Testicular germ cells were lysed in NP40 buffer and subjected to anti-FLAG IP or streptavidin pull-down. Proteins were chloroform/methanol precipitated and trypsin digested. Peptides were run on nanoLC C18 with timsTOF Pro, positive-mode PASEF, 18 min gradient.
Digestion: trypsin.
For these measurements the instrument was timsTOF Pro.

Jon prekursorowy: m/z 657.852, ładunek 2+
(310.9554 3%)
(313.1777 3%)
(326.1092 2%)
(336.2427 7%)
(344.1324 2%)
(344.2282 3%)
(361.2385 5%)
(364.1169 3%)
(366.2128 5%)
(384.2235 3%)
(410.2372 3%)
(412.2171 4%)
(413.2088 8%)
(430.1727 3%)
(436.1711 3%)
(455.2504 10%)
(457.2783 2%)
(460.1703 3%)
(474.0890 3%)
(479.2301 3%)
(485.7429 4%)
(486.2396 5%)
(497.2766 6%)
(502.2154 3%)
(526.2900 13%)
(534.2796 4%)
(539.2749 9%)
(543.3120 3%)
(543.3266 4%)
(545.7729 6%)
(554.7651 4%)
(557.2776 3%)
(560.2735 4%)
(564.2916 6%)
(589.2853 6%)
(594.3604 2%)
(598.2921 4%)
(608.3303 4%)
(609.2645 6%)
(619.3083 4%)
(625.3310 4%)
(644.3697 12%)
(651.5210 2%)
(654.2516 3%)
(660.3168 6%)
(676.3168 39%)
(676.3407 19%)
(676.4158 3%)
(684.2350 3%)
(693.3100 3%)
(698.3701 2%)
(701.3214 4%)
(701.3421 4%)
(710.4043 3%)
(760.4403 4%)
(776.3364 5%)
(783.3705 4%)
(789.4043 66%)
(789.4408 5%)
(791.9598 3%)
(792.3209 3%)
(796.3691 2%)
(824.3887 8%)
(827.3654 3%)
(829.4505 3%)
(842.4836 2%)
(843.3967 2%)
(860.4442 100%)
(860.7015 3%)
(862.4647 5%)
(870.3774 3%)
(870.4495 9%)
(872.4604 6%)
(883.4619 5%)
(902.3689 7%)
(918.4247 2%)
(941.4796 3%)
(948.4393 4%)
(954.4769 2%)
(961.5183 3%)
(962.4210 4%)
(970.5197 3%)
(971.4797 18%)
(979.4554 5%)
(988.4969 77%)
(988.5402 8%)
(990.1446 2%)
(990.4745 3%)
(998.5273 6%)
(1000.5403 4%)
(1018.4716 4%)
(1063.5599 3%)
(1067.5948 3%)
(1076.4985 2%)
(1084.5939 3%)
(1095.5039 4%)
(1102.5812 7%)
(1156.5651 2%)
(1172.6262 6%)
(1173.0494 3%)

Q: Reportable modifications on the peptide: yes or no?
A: No modifications to list.

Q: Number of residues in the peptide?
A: Peptide length = 13 residues.

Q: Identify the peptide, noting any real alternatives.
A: AAAIQAISLDADR
How sure: confident, 99%
Next best: none found

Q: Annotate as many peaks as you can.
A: y8 (860.4442), y9 (988.4969), y7 (789.4043), y6 (676.3168), y9-NH3 (971.4797), b6 (526.2900), b5 (455.2504), y5 (589.2853), y11 (1172.6262), y9-NH3++ (486.2396), y9-H2O++ (485.7429), internal AAIQ (384.2235), y8-NH3 (843.3967)